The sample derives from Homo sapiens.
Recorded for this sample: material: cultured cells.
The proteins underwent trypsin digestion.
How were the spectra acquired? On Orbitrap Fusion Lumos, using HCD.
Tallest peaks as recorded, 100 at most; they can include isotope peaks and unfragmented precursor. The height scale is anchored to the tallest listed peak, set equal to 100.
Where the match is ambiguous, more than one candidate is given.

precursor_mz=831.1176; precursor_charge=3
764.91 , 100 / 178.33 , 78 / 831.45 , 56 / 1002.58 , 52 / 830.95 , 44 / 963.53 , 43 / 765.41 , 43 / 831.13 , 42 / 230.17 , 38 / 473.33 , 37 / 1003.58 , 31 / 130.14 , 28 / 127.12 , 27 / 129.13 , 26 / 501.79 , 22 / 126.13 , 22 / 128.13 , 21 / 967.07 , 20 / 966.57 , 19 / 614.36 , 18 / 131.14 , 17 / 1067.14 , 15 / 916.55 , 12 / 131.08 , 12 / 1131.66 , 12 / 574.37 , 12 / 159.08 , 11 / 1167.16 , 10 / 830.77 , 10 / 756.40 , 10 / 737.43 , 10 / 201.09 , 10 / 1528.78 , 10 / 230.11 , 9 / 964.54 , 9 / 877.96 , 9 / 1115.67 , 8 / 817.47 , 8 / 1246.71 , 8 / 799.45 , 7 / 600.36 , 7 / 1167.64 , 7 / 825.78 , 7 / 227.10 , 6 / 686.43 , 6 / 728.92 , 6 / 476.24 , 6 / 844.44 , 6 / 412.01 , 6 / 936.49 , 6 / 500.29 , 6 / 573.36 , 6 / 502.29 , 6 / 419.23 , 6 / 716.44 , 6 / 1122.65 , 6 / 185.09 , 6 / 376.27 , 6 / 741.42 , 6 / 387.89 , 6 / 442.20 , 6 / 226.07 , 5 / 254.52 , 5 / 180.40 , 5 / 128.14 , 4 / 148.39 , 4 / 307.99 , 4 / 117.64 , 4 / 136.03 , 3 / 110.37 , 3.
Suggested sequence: [TMT6plex]-RPK[TMT6plex]EEEWDPEYTPK[TMT6plex]
Reliability: 90%
Modified residues: a TMT 6/10/11-plex tag on the N-terminus, a TMT 6/10/11-plex tag on K3 and a TMT 6/10/11-plex tag on K14 | Elemental formula: C105[13C]12H178N23[15N]3O33 | Precursor error: -2.1 ppm | Intensity explained: 42% | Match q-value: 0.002 | Source protein: Bcl-2-associated transcription factor 1 (BCLAF1, Q9NYF8) | Residues: 829-842 | Measured neutral mass: 2490.331 Da | Order taken from the database: R1-E6, W7-D8, P9-E10
Identified fragments: [(126.13, "reporter ion"), (127.12, "reporter ion"), (128.13, "reporter ion"), (129.13, "reporter ion"), (130.14, "reporter ion"), (131.14, "reporter ion"), (230.17, "whole tag"), (376.27, "y1+"), (473.33, "y2+"), (574.37, "y3+"), (614.36, "b6++"), (737.43, "y4+"), (756.40, "b8-NH3++"), (764.91, "b8++"), (765.41, "b8++ isotope"), (877.96, "b10++"), (963.53, "y6+"), (964.54, "y6+ isotope")]